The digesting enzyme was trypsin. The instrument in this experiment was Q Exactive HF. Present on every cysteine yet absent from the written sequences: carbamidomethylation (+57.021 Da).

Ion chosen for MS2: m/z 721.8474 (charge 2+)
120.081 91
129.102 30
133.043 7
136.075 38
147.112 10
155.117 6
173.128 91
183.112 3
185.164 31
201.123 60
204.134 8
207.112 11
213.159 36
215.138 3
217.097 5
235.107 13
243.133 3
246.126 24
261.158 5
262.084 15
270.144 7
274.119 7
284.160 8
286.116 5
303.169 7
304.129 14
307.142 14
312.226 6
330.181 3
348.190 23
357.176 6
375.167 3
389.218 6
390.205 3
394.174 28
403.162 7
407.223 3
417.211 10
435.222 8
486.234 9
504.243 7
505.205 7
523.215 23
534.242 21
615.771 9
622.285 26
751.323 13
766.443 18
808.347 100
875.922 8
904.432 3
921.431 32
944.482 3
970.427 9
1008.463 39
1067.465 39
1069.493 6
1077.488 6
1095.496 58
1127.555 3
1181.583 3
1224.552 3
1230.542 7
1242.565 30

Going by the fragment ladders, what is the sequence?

At charge 2+, a precursor m/z of 721.8474 gives a neutral mass of 1441.680 Da.

Starting from water plus a proton (19.018), the y series reads from the C-terminus:
y1 147.112: +128.094 = K
y2 307.142: +160.030 = C(+57.02)
y3 394.174: +87.032 = S
y4 523.215: +129.041 = E
y5 622.285: +99.070 = V
y6 751.323: +129.038 = E
y7 808.347: +57.024 = G
y8 921.431: +113.084 = L/I
y9 1008.463: +87.032 = S
y10 1095.496: +87.033 = S
y11 1242.565: +147.069 = F
Whole peptide (MH+) minus the last y ion: 200.12 = maybe L/I + S, or T + V; order not shown

Take a proton (1.007) as the start and read the b series from the N-terminus:
b2 201.123: +200.116 = maybe L/I + S, or T + V; order not shown
b3 348.190: +147.067 = F
b4 435.222: +87.032 = S

Sequence with mass gaps: [200.116]FSSLGEVESCK. Each L may be isoleucine.

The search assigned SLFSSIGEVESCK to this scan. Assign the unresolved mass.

200.116 Da is SL, whose residues add up to 200.116.
Its calculated mass is 1441.676 Da, and the precursor gives 1441.680.

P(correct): 99%
Identified fragments: 120.081 = imm(F) | 129.102 = y1-H2O | 133.043 = imm(C(cam)) | 147.112 = y1 | 173.128 = a2 | 183.112 = b2-H2O | 201.123 = b2 | 207.112 = internal-FS-CO | 217.097 = internal-FS-H2O | 235.107 = internal-FS | 261.158 = internal-LF | 307.142 = y2 | 330.181 = b3-H2O | 348.190 = b3 | 394.174 = y3 | 417.211 = b4-H2O | 435.222 = b4 | 504.243 = b5-H2O | 505.205 = y4-H2O | 523.215 = y4 | 622.285 = y5 | 751.323 = y6 | 808.347 = y7 | 921.431 = y8 | 1008.463 = y9 | 1077.488 = y10-H2O | 1095.496 = y10 | 1224.552 = y11-H2O | 1242.565 = y11